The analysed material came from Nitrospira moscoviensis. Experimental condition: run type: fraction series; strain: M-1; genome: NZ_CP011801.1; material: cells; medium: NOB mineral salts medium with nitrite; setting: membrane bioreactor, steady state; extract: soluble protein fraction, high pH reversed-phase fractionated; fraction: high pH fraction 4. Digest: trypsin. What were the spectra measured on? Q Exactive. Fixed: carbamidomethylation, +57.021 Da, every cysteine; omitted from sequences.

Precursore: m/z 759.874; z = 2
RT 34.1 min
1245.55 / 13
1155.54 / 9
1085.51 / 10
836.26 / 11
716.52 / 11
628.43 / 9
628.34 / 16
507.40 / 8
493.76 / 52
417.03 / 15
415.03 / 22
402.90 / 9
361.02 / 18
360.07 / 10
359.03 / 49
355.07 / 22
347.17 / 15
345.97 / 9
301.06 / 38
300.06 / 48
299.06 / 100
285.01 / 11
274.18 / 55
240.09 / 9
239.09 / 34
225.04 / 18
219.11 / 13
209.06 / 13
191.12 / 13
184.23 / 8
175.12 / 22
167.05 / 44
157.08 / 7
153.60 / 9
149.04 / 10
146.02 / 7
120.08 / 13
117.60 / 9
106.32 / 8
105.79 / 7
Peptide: AFQADMARPQEVR (confident, 99%)
Modifications: none | Elemental formula: C64H103N21O20S | Calculated monoisotopic mass: 1517.7409 Da | Explained intensity: 28% | Cleavages seen: 6 of 12 | Organism: Nitrospira moscoviensis | Neutral mass: 1517.733 Da | Order taken from the database: A1-F2, A4-D5, M6-R8, P9-E11
Ion assignments: 175.12: y1; 274.18: y2; 628.34: y5; 493.76: y8^2; 219.11: b2; 347.17: b3; 1245.55: b11; 1155.54: y10-NH3; 191.12: a2; 120.08: immonium F